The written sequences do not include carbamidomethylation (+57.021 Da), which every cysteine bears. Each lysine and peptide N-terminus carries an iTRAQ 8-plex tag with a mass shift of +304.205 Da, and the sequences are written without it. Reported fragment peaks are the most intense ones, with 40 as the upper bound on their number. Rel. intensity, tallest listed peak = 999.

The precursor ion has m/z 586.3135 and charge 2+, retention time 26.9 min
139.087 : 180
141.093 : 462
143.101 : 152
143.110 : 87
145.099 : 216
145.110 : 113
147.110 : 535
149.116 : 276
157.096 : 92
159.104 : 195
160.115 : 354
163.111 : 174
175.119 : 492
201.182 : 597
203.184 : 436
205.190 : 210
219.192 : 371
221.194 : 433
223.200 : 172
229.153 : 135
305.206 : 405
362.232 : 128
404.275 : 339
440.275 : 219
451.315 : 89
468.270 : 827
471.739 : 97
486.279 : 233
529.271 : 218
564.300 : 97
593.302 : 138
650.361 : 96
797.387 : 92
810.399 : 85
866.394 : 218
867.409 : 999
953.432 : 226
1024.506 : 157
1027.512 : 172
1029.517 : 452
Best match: GCAFGTVR 0.90
Calculated monoisotopic mass: 1170.6122 Da | Precursor error: +0.2 ppm | Backbone bonds with an ion: 5 of 7 | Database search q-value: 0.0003 | Measured neutral mass: 1170.612 Da
Annotated peaks:
175.119,y1
650.361,y6
810.399,y7
362.232,b1
593.302,b3
797.387,b5

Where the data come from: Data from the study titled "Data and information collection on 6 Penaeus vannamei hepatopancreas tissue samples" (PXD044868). In terms of species, the sample is from Penaeus vannamei. Recorded for this sample: material: hepatopancreas; treatment: white spot syndrome virus infection; time: 12 h post infection. Digestion protease: trypsin. Measured on Q Exactive HF.